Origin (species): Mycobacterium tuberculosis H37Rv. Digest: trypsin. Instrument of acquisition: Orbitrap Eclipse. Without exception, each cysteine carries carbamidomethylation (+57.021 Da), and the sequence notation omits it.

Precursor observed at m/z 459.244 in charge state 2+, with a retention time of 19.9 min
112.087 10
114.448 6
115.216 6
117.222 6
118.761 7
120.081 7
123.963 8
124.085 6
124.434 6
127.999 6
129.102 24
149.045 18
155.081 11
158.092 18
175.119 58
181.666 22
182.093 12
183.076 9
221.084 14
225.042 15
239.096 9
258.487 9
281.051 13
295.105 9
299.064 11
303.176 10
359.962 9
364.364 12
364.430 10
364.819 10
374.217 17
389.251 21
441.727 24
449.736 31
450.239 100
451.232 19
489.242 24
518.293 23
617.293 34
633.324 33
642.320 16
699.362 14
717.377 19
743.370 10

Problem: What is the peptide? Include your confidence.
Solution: QRDELTR
Reliability: 98%

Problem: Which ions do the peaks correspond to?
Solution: y1+ = 175.119, y3+ = 389.251, y4+ = 518.293, y5+ = 633.324, b5+ = 642.320, b6+ = 743.370, y1-NH3+ = 158.092, precursor-H2O++ = 450.239, R-NH3 immonium = 112.087

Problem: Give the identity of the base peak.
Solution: At m/z 450.239 the ion is precursor-H2O++, which denotes the whole peptide after loss of water.